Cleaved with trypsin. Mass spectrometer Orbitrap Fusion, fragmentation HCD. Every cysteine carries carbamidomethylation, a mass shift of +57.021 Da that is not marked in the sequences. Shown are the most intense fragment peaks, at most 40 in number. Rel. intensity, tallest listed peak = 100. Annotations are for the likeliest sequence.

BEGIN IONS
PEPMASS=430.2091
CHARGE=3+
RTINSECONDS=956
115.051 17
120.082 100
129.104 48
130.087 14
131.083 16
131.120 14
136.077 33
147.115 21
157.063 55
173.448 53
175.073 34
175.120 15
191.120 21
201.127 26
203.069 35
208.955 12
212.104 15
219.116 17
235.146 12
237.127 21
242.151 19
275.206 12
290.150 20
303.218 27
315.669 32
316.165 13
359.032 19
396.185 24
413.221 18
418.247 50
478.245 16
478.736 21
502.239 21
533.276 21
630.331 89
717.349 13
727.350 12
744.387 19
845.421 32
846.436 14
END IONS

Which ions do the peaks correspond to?
129.104: y1-H2O, 130.087: y1-NH3, 147.115: y1, 175.073: a2, 203.069: b2, 303.218: y2, 315.669: y5²⁺, 418.247: y3, 478.245: y8-H2O²⁺, 478.736: y8-NH3²⁺, 533.276: y4, 630.331: y5, 727.350: y6-NH3, 845.421: y7

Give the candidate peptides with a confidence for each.
SDLQTNPDDRK 99%

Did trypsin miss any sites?
The missed-cleavage count is 1, with no cut after R10.